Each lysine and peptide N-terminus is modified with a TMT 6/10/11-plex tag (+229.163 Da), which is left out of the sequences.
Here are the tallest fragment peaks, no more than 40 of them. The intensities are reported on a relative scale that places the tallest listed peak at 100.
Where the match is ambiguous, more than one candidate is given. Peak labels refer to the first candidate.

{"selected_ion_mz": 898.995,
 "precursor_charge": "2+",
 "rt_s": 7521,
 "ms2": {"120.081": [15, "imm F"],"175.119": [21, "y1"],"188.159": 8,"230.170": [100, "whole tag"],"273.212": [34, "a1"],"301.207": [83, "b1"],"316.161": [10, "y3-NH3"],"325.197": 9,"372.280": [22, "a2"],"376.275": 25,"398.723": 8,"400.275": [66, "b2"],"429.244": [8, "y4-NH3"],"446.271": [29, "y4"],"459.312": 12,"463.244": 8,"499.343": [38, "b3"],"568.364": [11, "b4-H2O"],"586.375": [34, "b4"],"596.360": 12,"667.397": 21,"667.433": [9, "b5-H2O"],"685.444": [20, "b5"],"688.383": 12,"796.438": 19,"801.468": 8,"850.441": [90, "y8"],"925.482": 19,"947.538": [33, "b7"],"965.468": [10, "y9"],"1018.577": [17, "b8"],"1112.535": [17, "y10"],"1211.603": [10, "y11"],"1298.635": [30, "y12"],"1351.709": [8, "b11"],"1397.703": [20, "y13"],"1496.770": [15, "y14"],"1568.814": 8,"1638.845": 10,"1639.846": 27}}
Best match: AVVSVFDAFGEIGTR
Match confidence: 0.99
Modified residues: only the fixed ones
Calculated monoisotopic mass: 1795.9671 Da
Intensity explained: 78%
Bonds covered: 10 of 14
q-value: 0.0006
Species: Drosophila melanogaster
Order not shown by the fragments: F9-E11, I12-T14

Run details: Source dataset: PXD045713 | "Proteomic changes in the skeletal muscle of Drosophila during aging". The origin of the sample is Drosophila melanogaster. Sample conditions: run type: fraction series; strain: w1118; material: thorax (skeletal muscle), male; mixed conditions: age 1 week and 8 weeks; fraction: 7. The protein sample was treated with trypsin for digestion. Instrument: Orbitrap Fusion, HCD.